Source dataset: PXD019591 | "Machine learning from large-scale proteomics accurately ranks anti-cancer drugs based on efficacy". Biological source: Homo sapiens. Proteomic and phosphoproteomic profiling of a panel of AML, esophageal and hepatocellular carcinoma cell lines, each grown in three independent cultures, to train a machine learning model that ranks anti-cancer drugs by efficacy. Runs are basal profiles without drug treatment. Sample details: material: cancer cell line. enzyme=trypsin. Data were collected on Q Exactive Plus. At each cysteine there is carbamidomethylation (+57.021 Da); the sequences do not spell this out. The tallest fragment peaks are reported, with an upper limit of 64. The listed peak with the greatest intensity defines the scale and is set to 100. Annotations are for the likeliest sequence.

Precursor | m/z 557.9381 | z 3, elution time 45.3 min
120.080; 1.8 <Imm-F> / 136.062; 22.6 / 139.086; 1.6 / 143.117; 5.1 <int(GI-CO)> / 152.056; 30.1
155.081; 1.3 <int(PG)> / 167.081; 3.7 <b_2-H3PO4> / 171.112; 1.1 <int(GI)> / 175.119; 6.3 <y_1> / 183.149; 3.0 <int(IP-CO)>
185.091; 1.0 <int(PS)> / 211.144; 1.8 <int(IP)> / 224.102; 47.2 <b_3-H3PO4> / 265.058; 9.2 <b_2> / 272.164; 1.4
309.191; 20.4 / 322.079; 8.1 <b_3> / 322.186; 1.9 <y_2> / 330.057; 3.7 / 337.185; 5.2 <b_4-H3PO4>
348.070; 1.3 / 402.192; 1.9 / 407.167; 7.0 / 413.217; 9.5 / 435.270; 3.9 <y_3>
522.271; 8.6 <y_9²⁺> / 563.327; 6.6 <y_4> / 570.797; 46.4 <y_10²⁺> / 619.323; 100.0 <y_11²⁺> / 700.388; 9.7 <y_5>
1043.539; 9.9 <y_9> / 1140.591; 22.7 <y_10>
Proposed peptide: S(+79.97)PGIPPSANAHQLFR, probability 0.99
Molecular formula: C71H111N22O23P
Precursor mass error: -0.3 ppm
Backbone bonds with an ion: 10 of 14
From protein: Ribosomal protein S6 kinase alpha-3 (RPS6KA3, P51812)
Location: 369-383
Precursor neutral mass: 1670.792 Da
Peptide ends: one end was not made by the enzyme
Order not shown by the fragments: S1-P2, S7-A10